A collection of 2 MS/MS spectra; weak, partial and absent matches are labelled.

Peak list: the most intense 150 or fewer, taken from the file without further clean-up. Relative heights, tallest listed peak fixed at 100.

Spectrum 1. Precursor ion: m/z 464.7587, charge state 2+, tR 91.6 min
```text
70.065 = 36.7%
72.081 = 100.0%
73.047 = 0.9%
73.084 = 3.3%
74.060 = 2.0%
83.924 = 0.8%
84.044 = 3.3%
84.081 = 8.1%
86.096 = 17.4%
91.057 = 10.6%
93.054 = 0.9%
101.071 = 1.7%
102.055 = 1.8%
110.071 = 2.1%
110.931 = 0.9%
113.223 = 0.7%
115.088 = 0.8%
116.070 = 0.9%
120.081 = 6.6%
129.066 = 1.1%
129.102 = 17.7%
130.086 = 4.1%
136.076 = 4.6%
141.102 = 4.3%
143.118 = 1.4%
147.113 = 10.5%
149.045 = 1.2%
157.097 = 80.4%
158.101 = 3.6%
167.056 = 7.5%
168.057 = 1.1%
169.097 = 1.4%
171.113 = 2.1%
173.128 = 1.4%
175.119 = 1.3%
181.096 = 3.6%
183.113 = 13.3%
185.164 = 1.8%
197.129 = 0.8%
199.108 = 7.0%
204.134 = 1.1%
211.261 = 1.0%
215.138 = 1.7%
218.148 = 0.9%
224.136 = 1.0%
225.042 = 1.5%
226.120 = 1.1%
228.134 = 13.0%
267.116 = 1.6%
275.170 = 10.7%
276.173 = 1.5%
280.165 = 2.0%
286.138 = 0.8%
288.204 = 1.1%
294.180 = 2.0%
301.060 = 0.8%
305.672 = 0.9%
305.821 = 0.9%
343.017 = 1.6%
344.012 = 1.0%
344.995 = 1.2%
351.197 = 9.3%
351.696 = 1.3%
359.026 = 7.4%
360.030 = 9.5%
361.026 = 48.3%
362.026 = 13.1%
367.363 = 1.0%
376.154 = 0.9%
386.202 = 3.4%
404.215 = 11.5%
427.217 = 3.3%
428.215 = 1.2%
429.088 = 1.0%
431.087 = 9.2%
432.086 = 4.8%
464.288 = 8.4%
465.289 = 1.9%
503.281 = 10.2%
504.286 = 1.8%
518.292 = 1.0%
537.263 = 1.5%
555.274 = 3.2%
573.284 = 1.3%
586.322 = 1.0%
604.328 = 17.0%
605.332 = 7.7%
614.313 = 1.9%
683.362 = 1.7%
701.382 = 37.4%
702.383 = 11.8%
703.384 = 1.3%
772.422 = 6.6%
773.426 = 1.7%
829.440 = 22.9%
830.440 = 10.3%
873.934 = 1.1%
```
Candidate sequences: unassigned

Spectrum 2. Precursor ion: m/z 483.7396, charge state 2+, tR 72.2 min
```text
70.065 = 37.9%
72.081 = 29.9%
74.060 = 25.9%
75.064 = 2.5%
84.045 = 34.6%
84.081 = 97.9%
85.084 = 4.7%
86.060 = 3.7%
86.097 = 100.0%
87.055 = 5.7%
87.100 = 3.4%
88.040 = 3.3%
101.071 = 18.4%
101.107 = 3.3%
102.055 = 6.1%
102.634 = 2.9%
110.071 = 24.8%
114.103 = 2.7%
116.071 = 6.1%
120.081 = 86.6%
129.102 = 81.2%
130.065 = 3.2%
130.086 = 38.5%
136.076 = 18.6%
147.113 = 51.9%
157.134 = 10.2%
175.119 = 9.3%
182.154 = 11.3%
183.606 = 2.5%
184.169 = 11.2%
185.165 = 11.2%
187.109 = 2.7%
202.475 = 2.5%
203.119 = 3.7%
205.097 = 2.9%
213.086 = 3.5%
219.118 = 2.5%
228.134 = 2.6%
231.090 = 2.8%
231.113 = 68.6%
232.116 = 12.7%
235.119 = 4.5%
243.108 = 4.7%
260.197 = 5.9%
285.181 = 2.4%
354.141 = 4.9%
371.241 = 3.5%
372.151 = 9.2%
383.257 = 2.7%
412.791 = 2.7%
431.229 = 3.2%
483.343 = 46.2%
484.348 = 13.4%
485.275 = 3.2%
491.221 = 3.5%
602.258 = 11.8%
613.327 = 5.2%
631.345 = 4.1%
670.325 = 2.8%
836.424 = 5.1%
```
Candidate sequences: no reliable match

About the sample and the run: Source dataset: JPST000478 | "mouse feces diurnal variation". The material is from Mus musculus. Recorded for this sample: material: feces. Proteolysis was carried out with trypsin. Data were collected on Q Exactive.